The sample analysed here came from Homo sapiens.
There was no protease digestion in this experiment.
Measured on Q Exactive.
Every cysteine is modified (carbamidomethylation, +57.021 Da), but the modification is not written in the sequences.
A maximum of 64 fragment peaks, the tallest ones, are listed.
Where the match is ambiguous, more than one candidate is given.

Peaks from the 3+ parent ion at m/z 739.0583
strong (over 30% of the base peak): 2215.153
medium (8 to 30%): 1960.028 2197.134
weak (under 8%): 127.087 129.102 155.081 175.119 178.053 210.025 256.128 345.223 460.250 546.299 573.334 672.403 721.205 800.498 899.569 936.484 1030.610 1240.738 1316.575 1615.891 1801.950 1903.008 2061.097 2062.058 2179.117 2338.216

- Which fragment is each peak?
  175.12 [y1]; 345.22 [y3]; 460.25 [y4]; 573.33 [y5]; 672.40 [y6]; 800.50 [y7]; 899.57 [y8]; 1030.61 [y9]; 1240.74 [y11]; 1615.89 [y14]; 1801.95 [y16]; 1903.01 [y17]; 1960.03 [y18]; 2061.10 [y19]; 155.08 [b2]; 256.13 [b3]; 127.09 [a2]; 2215.15 [precursor]

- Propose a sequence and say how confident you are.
  GPTGTGESKCPLMVKVLDAVR 99%